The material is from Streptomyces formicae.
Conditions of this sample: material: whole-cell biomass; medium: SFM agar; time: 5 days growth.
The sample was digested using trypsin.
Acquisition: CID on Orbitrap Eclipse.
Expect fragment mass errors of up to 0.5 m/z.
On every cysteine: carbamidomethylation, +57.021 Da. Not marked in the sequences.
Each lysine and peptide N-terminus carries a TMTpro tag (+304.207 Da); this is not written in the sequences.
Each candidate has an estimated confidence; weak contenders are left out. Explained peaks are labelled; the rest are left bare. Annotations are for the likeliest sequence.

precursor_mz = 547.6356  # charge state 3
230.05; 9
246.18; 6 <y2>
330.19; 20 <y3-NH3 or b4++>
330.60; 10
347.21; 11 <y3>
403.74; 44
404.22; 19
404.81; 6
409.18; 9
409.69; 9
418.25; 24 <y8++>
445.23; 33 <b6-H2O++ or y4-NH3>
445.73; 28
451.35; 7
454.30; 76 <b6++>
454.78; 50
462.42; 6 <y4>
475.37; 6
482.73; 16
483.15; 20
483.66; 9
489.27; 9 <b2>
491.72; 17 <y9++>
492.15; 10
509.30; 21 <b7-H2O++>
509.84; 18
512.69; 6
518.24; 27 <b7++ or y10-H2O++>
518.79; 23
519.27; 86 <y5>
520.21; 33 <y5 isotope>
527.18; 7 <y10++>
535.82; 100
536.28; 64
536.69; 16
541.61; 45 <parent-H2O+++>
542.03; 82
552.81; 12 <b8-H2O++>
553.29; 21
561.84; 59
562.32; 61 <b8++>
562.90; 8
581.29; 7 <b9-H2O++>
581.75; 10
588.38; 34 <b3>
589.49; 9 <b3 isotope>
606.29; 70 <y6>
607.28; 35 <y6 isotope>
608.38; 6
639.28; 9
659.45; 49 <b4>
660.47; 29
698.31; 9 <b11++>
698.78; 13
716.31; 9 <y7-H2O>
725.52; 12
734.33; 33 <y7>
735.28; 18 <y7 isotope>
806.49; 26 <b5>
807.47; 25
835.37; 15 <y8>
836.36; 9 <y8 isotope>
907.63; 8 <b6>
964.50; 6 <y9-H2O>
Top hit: ALVAFTQSGDTAR
Match probability: 99%
PTMs: only the fixed ones; Elemental formula: C65[13C]7H118N18[15N]2O23; Precursor mass error: -0.3 ppm; Share of listed intensity explained: 52%; Backbone bonds with an ion: 10 of 12; Organism: Streptomyces formicae; Order not fixed by the main ion series: A1-L2, A12-R13